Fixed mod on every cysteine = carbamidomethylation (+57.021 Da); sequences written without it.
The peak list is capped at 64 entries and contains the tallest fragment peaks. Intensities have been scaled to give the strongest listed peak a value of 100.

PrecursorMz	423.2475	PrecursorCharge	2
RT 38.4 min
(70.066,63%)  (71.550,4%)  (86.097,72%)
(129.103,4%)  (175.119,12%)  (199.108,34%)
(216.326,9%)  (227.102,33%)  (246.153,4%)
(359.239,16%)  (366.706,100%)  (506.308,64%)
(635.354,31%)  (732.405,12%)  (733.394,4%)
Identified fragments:
70.066: Imm-P
86.097: Imm-L/I
175.119: y1
199.108: internal PE-CO
227.102: internal PE
246.153: y2
359.239: y3
366.706: y6 2+
506.308: y4
635.354: y5
732.405: y6
Possible identities:
  IPEFIAR [0.99]
PTMs: none | Chemical formula: C40H64N10O10 | Intensity explained: 95% | Bonds covered: 6 of 6 | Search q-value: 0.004 | Stretches of unproven order: none

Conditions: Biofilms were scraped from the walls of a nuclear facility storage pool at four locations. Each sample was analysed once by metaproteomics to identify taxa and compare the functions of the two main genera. Sample conditions: organism: biofilm bacterial community (Sphingomonas, Caulobacter, Acidovorax); material: biofilm scraped from pool wall; setting: storage pool for radioactive materials in a nuclear facility. Digest: trypsin. Instrument | Q Exactive HF.